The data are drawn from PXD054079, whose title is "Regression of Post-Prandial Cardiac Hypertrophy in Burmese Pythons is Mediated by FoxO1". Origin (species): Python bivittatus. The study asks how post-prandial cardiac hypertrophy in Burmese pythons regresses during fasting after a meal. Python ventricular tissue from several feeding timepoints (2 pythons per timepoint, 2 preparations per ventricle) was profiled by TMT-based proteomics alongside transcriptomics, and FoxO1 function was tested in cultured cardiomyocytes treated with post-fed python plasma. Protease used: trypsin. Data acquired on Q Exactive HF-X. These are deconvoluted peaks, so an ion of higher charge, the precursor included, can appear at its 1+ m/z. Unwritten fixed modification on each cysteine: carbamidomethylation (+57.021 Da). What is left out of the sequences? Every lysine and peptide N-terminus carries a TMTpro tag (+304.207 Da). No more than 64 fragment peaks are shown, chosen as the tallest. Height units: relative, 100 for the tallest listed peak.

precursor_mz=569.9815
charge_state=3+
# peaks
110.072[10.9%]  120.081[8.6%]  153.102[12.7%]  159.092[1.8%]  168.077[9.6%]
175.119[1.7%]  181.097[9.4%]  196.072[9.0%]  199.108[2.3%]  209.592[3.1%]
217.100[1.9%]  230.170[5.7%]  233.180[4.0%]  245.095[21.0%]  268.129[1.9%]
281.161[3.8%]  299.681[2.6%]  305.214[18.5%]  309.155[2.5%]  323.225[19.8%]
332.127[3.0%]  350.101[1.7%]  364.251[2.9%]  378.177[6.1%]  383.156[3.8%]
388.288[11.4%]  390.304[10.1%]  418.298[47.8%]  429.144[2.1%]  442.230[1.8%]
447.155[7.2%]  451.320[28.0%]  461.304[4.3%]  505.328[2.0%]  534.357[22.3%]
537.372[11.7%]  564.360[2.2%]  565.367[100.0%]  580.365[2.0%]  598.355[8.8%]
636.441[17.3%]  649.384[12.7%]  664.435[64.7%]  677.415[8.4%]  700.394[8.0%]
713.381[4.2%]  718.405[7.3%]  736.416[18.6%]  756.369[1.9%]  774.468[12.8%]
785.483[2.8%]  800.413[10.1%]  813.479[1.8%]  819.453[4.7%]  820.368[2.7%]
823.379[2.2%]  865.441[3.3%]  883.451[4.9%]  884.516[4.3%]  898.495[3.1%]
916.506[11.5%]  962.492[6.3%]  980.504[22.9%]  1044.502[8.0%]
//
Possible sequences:
  LFVPM(+15.99)SDM(+15.99)K | 0.99
Elemental formula: C64[13C]14H128N12[15N]4O21S2; Bond coverage: 7 of 8; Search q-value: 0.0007; Neutral mass: 1706.923 Da
Assignments: 120.081 is imm. F, 217.100 is internal PM(+15.99)-CO, 245.095 is internal PM(+15.99), 299.681 is y2++, 305.214 is cleaved tag, 332.127 is internal PM(+15.99)S, 350.101 is internal M(+15.99)SD, 390.304 is a1, 418.298 is b1, 447.155 is internal PM(+15.99)SD, 451.320 is y1, 534.357 is y2-CH4SO, 537.372 is a2, 565.367 is b2, 598.355 is y2, 636.441 is a3, 649.384 is y3-CH4SO, 664.435 is b3, 713.381 is y3, 736.416 is y4-CH4SO, 800.413 is y4, 883.451 is y5-CH4SO, 980.504 is y6-CH4SO, 1044.502 is y6